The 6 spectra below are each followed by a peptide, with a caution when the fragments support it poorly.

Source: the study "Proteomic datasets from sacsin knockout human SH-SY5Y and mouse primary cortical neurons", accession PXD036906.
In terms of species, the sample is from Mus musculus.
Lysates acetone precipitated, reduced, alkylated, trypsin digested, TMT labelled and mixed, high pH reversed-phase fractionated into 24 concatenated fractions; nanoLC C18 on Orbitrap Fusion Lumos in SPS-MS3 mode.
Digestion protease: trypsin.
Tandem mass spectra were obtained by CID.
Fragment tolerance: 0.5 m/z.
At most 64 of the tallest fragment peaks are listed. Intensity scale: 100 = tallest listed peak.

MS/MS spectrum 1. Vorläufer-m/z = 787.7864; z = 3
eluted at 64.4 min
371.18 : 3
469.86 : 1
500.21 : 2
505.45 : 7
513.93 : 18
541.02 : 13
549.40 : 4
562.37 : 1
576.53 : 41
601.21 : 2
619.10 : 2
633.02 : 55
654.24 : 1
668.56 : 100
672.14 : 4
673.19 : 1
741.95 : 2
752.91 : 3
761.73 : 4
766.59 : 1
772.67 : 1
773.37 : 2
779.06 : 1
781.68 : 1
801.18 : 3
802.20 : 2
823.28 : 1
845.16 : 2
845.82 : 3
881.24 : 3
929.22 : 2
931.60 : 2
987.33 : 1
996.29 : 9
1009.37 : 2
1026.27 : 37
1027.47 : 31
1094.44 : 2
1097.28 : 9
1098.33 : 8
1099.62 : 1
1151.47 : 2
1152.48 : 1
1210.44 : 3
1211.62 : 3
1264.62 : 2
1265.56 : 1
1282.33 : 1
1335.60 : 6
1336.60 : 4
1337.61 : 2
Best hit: [TMT6plex]-VRPGSVLAAALAPQEATEPVR (99%)
Modified residues: a TMT 6/10/11-plex tag on the N-terminus; Precursor error: -0.2 ppm; Organism: Mus musculus; Precursor neutral mass: 2360.337 Da
Ions assigned:
371.18 : 3 y3
469.86 : 1 ?
500.21 : 2 ?
505.45 : 7 ?
513.93 : 18 y9^2+
541.02 : 13 b9^2+ or y10-NH3^2+
549.40 : 4 y10^2+
562.37 : 1 ?
576.53 : 41 b10^2+
601.21 : 2 y5
619.10 : 2 ?
633.02 : 55 b11^2+
654.24 : 1 ?
668.56 : 100 b12^2+
672.14 : 4 y6
673.19 : 1 y6 iso1
741.95 : 2 ?
752.91 : 3 ?
761.73 : 4 ?
766.59 : 1 ?
772.67 : 1 ?
773.37 : 2 ?
779.06 : 1 ?
781.68 : 1 ?
801.18 : 3 y7
802.20 : 2 y7 iso1
823.28 : 1 ?
845.16 : 2 ?
845.82 : 3 b15^2+
881.24 : 3 ?
929.22 : 2 ?
931.60 : 2 b17^2+
987.33 : 1 ?
996.29 : 9 b18^2+
1009.37 : 2 ?
1026.27 : 37 y9
1027.47 : 31 ?
1094.44 : 2 ?
1097.28 : 9 y10
1098.33 : 8 y10 iso1
1099.62 : 1 ?
1151.47 : 2 b10
1152.48 : 1 b10 iso1
1210.44 : 3 y11
1211.62 : 3 ?
1264.62 : 2 b11
1265.56 : 1 b11 iso1
1282.33 : 1 ?
1335.60 : 6 b12
1336.60 : 4 b12 iso1
1337.61 : 2 ?

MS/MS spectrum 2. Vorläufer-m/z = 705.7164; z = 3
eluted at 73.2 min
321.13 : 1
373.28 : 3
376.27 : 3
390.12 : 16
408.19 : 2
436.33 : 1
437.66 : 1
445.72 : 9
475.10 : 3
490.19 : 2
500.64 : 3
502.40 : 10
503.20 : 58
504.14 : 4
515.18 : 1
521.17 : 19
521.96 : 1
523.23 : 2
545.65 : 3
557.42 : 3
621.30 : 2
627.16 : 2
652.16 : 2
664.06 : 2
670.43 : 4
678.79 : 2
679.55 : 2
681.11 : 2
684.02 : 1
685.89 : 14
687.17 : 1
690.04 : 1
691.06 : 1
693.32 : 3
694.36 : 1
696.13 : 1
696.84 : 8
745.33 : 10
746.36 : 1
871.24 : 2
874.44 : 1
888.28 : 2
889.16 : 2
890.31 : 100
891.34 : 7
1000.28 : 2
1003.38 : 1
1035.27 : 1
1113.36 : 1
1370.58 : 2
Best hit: [TMT6plex]-EQEAAIEIQEPSANK[TMT6plex] (90%)
Modified residues: a TMT 6/10/11-plex tag on the N-terminus and a TMT 6/10/11-plex tag on K15; Precursor error: +0.6 ppm; Organism: Mus musculus; Precursor neutral mass: 2114.127 Da
Ions assigned:
321.13 : 1 ?
373.28 : 3 y5^2+
376.27 : 3 y1
390.12 : 16 ?
408.19 : 2 ?
436.33 : 1 ?
437.66 : 1 ?
445.72 : 9 ?
475.10 : 3 ?
490.19 : 2 y2
500.64 : 3 b7^2+
502.40 : 10 ?
503.20 : 58 ?
504.14 : 4 ?
515.18 : 1 ?
521.17 : 19 ?
521.96 : 1 ?
523.23 : 2 ?
545.65 : 3 ?
557.42 : 3 b8^2+
621.30 : 2 ?
627.16 : 2 ?
652.16 : 2 ?
664.06 : 2 ?
670.43 : 4 ?
678.79 : 2 ?
679.55 : 2 ?
681.11 : 2 ?
684.02 : 1 ?
685.89 : 14 b10^2+
687.17 : 1 ?
690.04 : 1 ?
691.06 : 1 ?
693.32 : 3 ?
694.36 : 1 ?
696.13 : 1 ?
696.84 : 8 ?
745.33 : 10 y5
746.36 : 1 y5 iso1
871.24 : 2 ?
874.44 : 1 ?
888.28 : 2 ?
889.16 : 2 ?
890.31 : 100 ?
891.34 : 7 ?
1000.28 : 2 ?
1003.38 : 1 ?
1035.27 : 1 ?
1113.36 : 1 ?
1370.58 : 2 ?

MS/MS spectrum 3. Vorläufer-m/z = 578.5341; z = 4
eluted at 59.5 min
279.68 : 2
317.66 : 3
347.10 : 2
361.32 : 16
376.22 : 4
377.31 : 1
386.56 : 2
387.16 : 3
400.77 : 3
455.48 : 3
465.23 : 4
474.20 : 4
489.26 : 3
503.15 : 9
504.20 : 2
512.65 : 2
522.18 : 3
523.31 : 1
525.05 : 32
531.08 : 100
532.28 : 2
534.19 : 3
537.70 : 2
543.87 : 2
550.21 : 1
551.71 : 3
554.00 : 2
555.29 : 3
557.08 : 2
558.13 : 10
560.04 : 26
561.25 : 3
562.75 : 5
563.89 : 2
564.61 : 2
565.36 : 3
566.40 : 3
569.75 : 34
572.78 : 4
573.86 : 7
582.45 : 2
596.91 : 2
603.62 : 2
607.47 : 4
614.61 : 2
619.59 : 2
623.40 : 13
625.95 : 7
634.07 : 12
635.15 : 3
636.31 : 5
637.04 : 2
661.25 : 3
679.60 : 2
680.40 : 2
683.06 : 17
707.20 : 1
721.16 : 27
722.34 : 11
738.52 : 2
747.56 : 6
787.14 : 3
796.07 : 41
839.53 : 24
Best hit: [TMT6plex]-C[Carbamidomethyl]LMSPENSDPLFHLEHR (99%)
Modified residues: a TMT 6/10/11-plex tag on the N-terminus and carbamidomethylation on C1; Precursor error: -0.7 ppm; Organism: Mus musculus; Precursor neutral mass: 2310.107 Da
Ions assigned:
279.68 : 2 ?
317.66 : 3 ?
347.10 : 2 ?
361.32 : 16 b4^2+
376.22 : 4 ?
377.31 : 1 ?
386.56 : 2 ?
387.16 : 3 ?
400.77 : 3 ?
455.48 : 3 ?
465.23 : 4 ?
474.20 : 4 ?
489.26 : 3 ?
503.15 : 9 b2
504.20 : 2 b2 iso1
512.65 : 2 ?
522.18 : 3 ?
523.31 : 1 ?
525.05 : 32 y8^2+
531.08 : 100 y13^3+
532.28 : 2 ?
534.19 : 3 ?
537.70 : 2 ?
543.87 : 2 ?
550.21 : 1 ?
551.71 : 3 ?
554.00 : 2 ?
555.29 : 3 ?
557.08 : 2 ?
558.13 : 10 ?
560.04 : 26 y14^3+
561.25 : 3 ?
562.75 : 5 ?
563.89 : 2 ?
564.61 : 2 ?
565.36 : 3 ?
566.40 : 3 ?
569.75 : 34 ?
572.78 : 4 ?
573.86 : 7 ?
582.45 : 2 ?
596.91 : 2 ?
603.62 : 2 ?
607.47 : 4 ?
614.61 : 2 ?
619.59 : 2 ?
623.40 : 13 b9-H2O^2+
625.95 : 7 ?
634.07 : 12 b3
635.15 : 3 b3 iso1
636.31 : 5 ?
637.04 : 2 ?
661.25 : 3 ?
679.60 : 2 ?
680.40 : 2 ?
683.06 : 17 y11^2+
707.20 : 1 ?
721.16 : 27 b4
722.34 : 11 b4 iso1
738.52 : 2 ?
747.56 : 6 ?
787.14 : 3 ?
796.07 : 41 y13^2+
839.53 : 24 y14^2+

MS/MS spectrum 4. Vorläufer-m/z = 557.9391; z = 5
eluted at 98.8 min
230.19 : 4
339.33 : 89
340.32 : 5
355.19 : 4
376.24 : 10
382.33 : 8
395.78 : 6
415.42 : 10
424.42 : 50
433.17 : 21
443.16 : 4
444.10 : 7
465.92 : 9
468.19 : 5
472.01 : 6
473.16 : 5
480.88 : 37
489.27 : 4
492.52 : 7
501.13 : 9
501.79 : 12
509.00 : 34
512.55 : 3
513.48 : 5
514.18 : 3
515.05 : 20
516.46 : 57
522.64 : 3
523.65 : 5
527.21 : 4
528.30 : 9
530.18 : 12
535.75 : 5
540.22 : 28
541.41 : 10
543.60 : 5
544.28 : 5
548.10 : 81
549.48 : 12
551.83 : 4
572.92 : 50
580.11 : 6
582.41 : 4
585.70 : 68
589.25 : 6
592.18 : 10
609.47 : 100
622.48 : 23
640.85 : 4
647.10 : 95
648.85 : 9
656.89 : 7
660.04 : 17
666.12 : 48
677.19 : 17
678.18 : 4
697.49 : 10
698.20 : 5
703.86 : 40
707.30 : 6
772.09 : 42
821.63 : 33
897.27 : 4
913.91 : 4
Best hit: [TMT6plex]-K[TMT6plex]LPGEVTETEVIALGLPFGK[TMT6plex] (99%)
Modified residues: a TMT 6/10/11-plex tag on the N-terminus, a TMT 6/10/11-plex tag on K1 and a TMT 6/10/11-plex tag on K20; Precursor error: -0.7 ppm; Organism: Mus musculus; Precursor neutral mass: 2784.659 Da
Ions assigned:
230.19 : 4 ?
339.33 : 89 y4^2+
340.32 : 5 ?
355.19 : 4 ?
376.24 : 10 y1
382.33 : 8 ?
395.78 : 6 ?
415.42 : 10 ?
424.42 : 50 y6^2+
433.17 : 21 y2
443.16 : 4 ?
444.10 : 7 ?
465.92 : 9 ?
468.19 : 5 ?
472.01 : 6 ?
473.16 : 5 ?
480.88 : 37 y7^2+
489.27 : 4 ?
492.52 : 7 ?
501.13 : 9 ?
501.79 : 12 ?
509.00 : 34 ?
512.55 : 3 ?
513.48 : 5 ?
514.18 : 3 ?
515.05 : 20 ?
516.46 : 57 y8^2+
522.64 : 3 ?
523.65 : 5 ?
527.21 : 4 ?
528.30 : 9 ?
530.18 : 12 ?
535.75 : 5 ?
540.22 : 28 ?
541.41 : 10 ?
543.60 : 5 ?
544.28 : 5 ?
548.10 : 81 ?
549.48 : 12 ?
551.83 : 4 ?
572.92 : 50 y9^2+
580.11 : 6 ?
582.41 : 4 ?
585.70 : 68 ?
589.25 : 6 ?
592.18 : 10 ?
609.47 : 100 ?
622.48 : 23 y10^2+
640.85 : 4 ?
647.10 : 95 ?
648.85 : 9 ?
656.89 : 7 ?
660.04 : 17 ?
666.12 : 48 ?
677.19 : 17 y4
678.18 : 4 y4 iso1
697.49 : 10 ?
698.20 : 5 ?
703.86 : 40 ?
707.30 : 6 ?
772.09 : 42 b10^2+
821.63 : 33 b11^2+
897.27 : 4 ?
913.91 : 4 ?

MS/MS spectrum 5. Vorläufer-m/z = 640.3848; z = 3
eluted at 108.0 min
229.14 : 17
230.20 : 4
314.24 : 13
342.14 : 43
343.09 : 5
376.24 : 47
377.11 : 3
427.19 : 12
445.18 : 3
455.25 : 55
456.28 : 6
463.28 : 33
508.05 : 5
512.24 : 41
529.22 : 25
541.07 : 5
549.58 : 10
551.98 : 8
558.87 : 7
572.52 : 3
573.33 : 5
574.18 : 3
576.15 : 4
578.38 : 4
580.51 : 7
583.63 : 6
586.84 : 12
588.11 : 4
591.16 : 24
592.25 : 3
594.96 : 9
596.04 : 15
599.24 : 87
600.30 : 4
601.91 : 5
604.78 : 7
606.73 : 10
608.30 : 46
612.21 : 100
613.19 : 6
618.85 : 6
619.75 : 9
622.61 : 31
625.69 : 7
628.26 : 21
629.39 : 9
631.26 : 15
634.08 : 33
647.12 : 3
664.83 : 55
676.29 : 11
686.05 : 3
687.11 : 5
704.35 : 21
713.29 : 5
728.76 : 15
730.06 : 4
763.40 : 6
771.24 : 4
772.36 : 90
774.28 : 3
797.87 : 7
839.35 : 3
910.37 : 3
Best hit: [TMT6plex]-PK[TMT6plex]SSEDIIQSK[TMT6plex] (60%); else [TMT6plex]-GNVASLIMTVLQSK[TMT6plex] (25%)
Different peptides fit this precursor.
Precursor neutral mass: 1918.133 Da
Ions assigned for the first candidate:
229.14 : 17 ?
230.20 : 4 ?
314.24 : 13 ?
342.14 : 43 ?
343.09 : 5 ?
376.24 : 47 y1
377.11 : 3 y1 iso1
427.19 : 12 ?
445.18 : 3 ?
455.25 : 55 ?
456.28 : 6 ?
463.28 : 33 y2
508.05 : 5 ?
512.24 : 41 ?
529.22 : 25 ?
541.07 : 5 ?
549.58 : 10 ?
551.98 : 8 b6^2+
558.87 : 7 ?
572.52 : 3 ?
573.33 : 5 y3-H2O
574.18 : 3 ?
576.15 : 4 ?
578.38 : 4 ?
580.51 : 7 ?
583.63 : 6 ?
586.84 : 12 ?
588.11 : 4 ?
591.16 : 24 y3
592.25 : 3 y3 iso1
594.96 : 9 ?
596.04 : 15 ?
599.24 : 87 b7-H2O^2+
600.30 : 4 ?
601.91 : 5 ?
604.78 : 7 ?
606.73 : 10 ?
608.30 : 46 b7^2+
612.21 : 100 ?
613.19 : 6 ?
618.85 : 6 ?
619.75 : 9 ?
622.61 : 31 ?
625.69 : 7 ?
628.26 : 21 ?
629.39 : 9 ?
631.26 : 15 ?
634.08 : 33 ?
647.12 : 3 ?
664.83 : 55 b8^2+
676.29 : 11 ?
686.05 : 3 ?
687.11 : 5 ?
704.35 : 21 y4
713.29 : 5 ?
728.76 : 15 b9^2+
730.06 : 4 ?
763.40 : 6 ?
771.24 : 4 ?
772.36 : 90 b10^2+
774.28 : 3 ?
797.87 : 7 ?
839.35 : 3 ?
910.37 : 3 ?

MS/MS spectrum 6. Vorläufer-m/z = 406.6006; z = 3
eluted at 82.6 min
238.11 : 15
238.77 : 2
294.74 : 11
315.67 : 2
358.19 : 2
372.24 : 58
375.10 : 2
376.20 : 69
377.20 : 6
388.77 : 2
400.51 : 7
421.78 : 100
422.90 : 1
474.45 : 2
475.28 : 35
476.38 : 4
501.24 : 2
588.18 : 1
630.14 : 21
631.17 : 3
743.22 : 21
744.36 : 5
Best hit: [TMT6plex]-SLAEIVK[TMT6plex] (85%); else [TMT6plex]-TIEGLVK[TMT6plex] (5%)
Different peptides fit this precursor.
Modified residues: a TMT 6/10/11-plex tag on the N-terminus and a TMT 6/10/11-plex tag on K7; Precursor error: +0.2 ppm; Organism: Mus musculus; Precursor neutral mass: 1216.780 Da
Ions assigned for the first candidate:
238.11 : 15 y2^2+
238.77 : 2 ?
294.74 : 11 y3^2+
315.67 : 2 ?
358.19 : 2 ?
372.24 : 58 b5^2+
375.10 : 2 ?
376.20 : 69 y1
377.20 : 6 y1 iso1
388.77 : 2 ?
400.51 : 7 precursor-H2O^3+
421.78 : 100 b6^2+
422.90 : 1 ?
474.45 : 2 ?
475.28 : 35 y2
476.38 : 4 y2 iso1
501.24 : 2 b3
588.18 : 1 ?
630.14 : 21 b4
631.17 : 3 b4 iso1
743.22 : 21 b5
744.36 : 5 b5 iso1